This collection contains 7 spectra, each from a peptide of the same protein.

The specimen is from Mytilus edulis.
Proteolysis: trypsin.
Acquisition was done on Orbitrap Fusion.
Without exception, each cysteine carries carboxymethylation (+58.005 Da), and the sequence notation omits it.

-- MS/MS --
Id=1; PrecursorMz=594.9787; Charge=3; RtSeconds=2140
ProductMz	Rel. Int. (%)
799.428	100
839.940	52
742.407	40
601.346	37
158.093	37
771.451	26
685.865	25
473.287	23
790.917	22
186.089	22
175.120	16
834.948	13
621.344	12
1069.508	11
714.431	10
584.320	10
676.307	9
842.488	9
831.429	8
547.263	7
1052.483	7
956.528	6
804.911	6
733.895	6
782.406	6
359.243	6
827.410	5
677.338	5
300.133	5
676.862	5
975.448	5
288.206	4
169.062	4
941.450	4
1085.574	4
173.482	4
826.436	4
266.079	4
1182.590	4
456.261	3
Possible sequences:
  NANLERENAGLQNALR 0.99
Fragment assignments: 175.120 [y1], 288.206 [y2], 359.243 [y3], 473.287 [y4], 601.346 [y5], 714.431 [y6], 771.451 [y7], 842.488 [y8], 956.528 [y9], 1085.574 [y10], 621.344 [y11++], 685.865 [y12++], 742.407 [y13++], 799.428 [y14++], 834.948 [y15++], 186.089 [b2], 300.133 [b3], 827.410 [b7], 941.450 [b8], 1069.508 [b10], 1182.590 [b11], 804.911 [b15++], 456.261 [y4-NH3], 584.320 [y5-NH3], 676.862 [y12-H2O++], 733.895 [y13-NH3++], 790.917 [y14-NH3++], 826.436 [y15-NH3++], 169.062 [b2-NH3], 1052.483 [b10-NH3], 158.093 [a2]

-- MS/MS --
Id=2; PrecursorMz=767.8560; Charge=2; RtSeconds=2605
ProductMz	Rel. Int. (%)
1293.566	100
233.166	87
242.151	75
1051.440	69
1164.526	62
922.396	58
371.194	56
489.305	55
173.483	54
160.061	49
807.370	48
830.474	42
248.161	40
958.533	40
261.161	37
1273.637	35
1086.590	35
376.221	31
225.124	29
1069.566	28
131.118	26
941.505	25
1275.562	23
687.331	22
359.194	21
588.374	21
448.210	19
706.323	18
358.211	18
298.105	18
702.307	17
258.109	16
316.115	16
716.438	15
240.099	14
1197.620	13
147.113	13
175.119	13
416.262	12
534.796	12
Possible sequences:
  IQELEDTCEQLR 0.99
Fragment assignments: 175.119 [y1], 416.262 [y3], 706.323 [y5], 807.370 [y6], 922.396 [y7], 1051.440 [y8], 1164.526 [y9], 1293.566 [y10], 242.151 [b2], 371.194 [b3], 1275.562 [y10-H2O], 702.307 [y11-H2O++], 225.124 [b2-NH3], 240.099 [internal-QE-H2O], 258.109 [internal-QE]

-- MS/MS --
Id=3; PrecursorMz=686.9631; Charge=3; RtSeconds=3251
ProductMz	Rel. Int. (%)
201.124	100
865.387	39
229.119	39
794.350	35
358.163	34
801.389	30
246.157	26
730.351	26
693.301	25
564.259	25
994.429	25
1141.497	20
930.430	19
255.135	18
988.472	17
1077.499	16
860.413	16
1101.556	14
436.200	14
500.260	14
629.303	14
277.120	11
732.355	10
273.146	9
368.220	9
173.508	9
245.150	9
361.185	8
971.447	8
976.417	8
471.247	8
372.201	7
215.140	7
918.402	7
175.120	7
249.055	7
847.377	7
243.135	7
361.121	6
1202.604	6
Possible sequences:
  DLELSCAQFEATEQNM(ox)R 0.99
Fragment assignments: 175.120 [y1], 436.200 [y3], 564.259 [y4], 693.301 [y5], 794.350 [y6], 865.387 [y7], 994.429 [y8], 1141.497 [y9], 229.119 [b2], 358.163 [b3], 471.247 [b4], 372.201 [y3-CH4SO], 500.260 [y4-CH4SO], 629.303 [y5-CH4SO], 730.351 [y6-CH4SO], 801.389 [y7-CH4SO], 847.377 [y7-H2O], 930.430 [y8-CH4SO], 976.417 [y8-H2O], 1077.499 [y9-CH4SO], 201.124 [a2], 215.140 [internal-LE-CO], 243.135 [internal-LE], 249.055 [internal-SC], 277.120 [internal-FE], 361.121 [internal-CAQ]

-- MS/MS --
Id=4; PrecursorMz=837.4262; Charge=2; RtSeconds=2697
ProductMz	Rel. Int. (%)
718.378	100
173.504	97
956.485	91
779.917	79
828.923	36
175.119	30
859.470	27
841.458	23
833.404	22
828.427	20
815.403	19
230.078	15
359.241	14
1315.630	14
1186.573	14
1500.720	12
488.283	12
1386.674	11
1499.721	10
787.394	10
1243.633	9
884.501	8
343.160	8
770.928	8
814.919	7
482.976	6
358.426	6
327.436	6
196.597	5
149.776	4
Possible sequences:
  DNLASALRDTEEALR 0.99
Fragment assignments: 175.119 [y1], 359.241 [y3], 488.283 [y4], 718.378 [y6], 833.404 [y7], 779.917 [y14++], 230.078 [b2], 343.160 [b3], 841.458 [b8], 956.485 [b9], 1186.573 [b11], 1315.630 [b12], 1243.633 [y11-NH3], 828.427 [parent-H2O++], 828.923 [parent-NH3++]

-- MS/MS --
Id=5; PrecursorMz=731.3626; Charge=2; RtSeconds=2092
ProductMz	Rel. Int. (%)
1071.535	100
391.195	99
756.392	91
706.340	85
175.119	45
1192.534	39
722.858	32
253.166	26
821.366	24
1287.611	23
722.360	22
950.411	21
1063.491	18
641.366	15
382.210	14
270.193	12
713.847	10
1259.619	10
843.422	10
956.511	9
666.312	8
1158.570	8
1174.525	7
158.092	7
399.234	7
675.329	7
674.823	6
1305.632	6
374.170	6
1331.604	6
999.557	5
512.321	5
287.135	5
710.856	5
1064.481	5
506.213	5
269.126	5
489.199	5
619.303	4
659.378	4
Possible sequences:
  IRELEDSLDSER 0.99
Fragment assignments: 175.119 [y1], 391.195 [y3], 619.303 [y5], 706.340 [y6], 821.366 [y7], 950.411 [y8], 1063.491 [y9], 1192.534 [y10], 674.823 [y11++], 270.193 [b2], 399.234 [b3], 512.321 [b4], 641.366 [b5], 756.392 [b6], 843.422 [b7], 956.511 [b8], 1071.535 [b9], 1158.570 [b10], 1287.611 [b11], 158.092 [y1-NH3], 287.135 [y2-NH3], 374.170 [y3-NH3], 489.199 [y4-NH3], 1174.525 [y10-H2O], 1331.604 [y11-NH3], 666.312 [y11-NH3++], 253.166 [b2-NH3], 382.210 [b3-NH3], 1259.619 [a11], 722.360 [parent-H2O++], 722.858 [parent-NH3++], 675.329 [y11++ isotope]

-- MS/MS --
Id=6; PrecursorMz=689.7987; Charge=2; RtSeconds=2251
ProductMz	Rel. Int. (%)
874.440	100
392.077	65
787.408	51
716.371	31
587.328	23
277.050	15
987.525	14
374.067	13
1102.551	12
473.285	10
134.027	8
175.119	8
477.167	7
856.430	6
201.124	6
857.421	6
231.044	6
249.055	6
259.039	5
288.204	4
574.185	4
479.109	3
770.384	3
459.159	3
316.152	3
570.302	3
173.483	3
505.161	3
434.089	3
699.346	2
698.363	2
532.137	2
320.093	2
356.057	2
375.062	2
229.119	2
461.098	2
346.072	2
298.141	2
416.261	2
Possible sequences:
  CDDLSAENGQLR 0.99
Fragment assignments: 175.119 [y1], 288.204 [y2], 416.261 [y3], 473.285 [y4], 587.328 [y5], 716.371 [y6], 787.408 [y7], 874.440 [y8], 987.525 [y9], 1102.551 [y10], 277.050 [b2], 392.077 [b3], 505.161 [b4], 570.302 [y5-NH3], 698.363 [y6-H2O], 699.346 [y6-NH3], 770.384 [y7-NH3], 856.430 [y8-H2O], 857.421 [y8-NH3], 259.039 [b2-H2O], 374.067 [b3-H2O], 574.185 [b5-H2O], 134.027 [a1], 249.055 [a2], 477.167 [a4], 201.124 [internal-LS], 229.119 [internal-DL], 298.141 [internal-DLS-H2O], 316.152 [internal-DLS]

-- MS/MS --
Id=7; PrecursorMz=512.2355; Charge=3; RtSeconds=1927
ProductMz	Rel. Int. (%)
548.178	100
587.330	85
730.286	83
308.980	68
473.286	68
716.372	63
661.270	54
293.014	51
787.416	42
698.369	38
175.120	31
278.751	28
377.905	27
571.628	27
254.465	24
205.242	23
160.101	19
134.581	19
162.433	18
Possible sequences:
  RCDDLSAENGQLR 0.99
Fragment assignments: 175.120 [y1], 473.286 [y4], 587.330 [y5], 716.372 [y6], 787.416 [y7], 548.178 [b4], 661.270 [b5], 698.369 [y6-H2O], 730.286 [b6-H2O]

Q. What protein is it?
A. Paramyosin (MEDL_24660, A0A8S3RM96).

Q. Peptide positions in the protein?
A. IRELEDSLDSER (41-52), DLELSCAQFEATEQNMR (103-119), IQELEDTCEQLR (323-334), RCDDLSAENGQLR (385-397), CDDLSAENGQLR (386-397), NANLERENAGLQNALR (421-436), DNLASALRDTEEALR (464-478).

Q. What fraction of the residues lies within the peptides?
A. 10%, that is 85 of 869 residues.